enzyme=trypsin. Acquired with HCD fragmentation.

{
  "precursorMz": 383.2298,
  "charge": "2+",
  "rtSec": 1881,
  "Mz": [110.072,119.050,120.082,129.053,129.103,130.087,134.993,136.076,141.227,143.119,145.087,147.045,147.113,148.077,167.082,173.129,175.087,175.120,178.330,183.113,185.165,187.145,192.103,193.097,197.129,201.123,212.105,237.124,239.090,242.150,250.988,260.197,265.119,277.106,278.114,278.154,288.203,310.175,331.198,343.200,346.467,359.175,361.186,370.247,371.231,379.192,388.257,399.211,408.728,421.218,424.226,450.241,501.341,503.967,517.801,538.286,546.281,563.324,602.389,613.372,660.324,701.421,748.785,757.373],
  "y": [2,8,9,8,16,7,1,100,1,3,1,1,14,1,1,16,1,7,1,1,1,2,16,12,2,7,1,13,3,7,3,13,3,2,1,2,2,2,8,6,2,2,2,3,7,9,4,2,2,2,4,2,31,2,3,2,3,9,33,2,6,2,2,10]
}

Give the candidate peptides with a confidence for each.
YTLQLK
Probability correct: 98%
Could also be: nothing close

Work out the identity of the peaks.
y1-18: 129.10
y1-17: 130.09
Imm-Y: 136.08
y1: 147.11
a2: 237.12
int. LQ: 242.15
y2: 260.20
b2: 265.12
int. TLQ: 343.20
y3-18: 370.25
y3-17: 371.23
y3: 388.26
y4: 501.34
y5: 602.39

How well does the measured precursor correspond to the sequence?
m/z calculated: 383.2289. Resulting error: +2.4 ppm.

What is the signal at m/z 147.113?
m/z 147.113 is y1: the last residue (K), charge 1+.

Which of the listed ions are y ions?
y1, y2, y3, y4 and y5.